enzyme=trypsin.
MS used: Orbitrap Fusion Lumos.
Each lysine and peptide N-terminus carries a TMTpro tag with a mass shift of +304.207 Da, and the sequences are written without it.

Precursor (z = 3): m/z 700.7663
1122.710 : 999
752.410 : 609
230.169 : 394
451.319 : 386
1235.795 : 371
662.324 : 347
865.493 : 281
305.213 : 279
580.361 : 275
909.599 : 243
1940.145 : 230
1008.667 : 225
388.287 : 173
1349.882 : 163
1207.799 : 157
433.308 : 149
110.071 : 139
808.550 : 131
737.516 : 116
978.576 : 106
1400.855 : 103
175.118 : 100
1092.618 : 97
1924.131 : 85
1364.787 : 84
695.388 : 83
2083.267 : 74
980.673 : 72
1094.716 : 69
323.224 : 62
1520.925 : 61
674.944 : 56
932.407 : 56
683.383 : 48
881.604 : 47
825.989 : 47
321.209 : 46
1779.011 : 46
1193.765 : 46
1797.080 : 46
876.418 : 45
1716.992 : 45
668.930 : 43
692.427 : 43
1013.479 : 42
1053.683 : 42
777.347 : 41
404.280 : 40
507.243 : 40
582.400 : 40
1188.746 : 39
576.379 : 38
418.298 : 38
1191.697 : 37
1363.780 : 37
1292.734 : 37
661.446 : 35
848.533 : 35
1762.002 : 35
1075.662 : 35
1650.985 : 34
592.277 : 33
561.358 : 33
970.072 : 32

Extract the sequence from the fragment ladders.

The 3+ precursor at m/z 700.7663 corresponds to a neutral mass of 2099.277 Da.

y ladder, starting at 19.018 for water plus a proton, read from the C-terminus:
y1 451.319: +432.301 = K(+304.21)
y2 580.361: +129.042 = E
y3 695.388: +115.027 = D
y4 752.410: +57.022 = G
y5 865.493: +113.083 = L/I
y6 978.576: +113.083 = L/I
y7 1092.618: +114.042 = N
y8 1191.697: +99.079 = V
y9 1292.734: +101.037 = T
y10 1363.780: +71.046 = A
Interval from the last y ion to the full peptide (MH+): 736.50 = K(+304.21) with the terminal +304.21

b ions read from the N-terminal end; the starting point is a proton (1.007):
b1 737.516: +736.509 = K(+304.21) with the terminal +304.21
b2 808.550: +71.034 = A
b3 909.599: +101.049 = T
b4 1008.667: +99.068 = V
b5 1122.710: +114.043 = N
b6 1235.795: +113.085 = L/I
b ion 1520.925: +285.130 = maybe E + R, or V + W; order not shown
The whole peptide (MH+ - H2O) lies 561.35 above the last b ion, matching maybe E + K(+304.21); order not shown

The matching peptide is KATVNLLGDEK; 2099.277 Da is its calculated mass. Note that the steps do not separate L from I.

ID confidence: 99%
Matched peaks: y1+ 451.319 | y2+ 580.361 | y3+ 695.388 | y4+ 752.410 | y5+ 865.493 | y6+ 978.576 | y7+ 1092.618 | y8+ 1191.697 | y9+ 1292.734 | y10+ 1363.780 | b1+ 737.516 | b2+ 808.550 | b3+ 909.599 | b4+ 1008.667 | b5+ 1122.710 | b6+ 1235.795 | b7++ 674.944 | b9+ 1520.925 | y1-H2O+ 433.308 | a3+ 881.604 | a4+ 980.673 | a5+ 1094.716 | a6+ 1207.799 | cleaved tag 305.213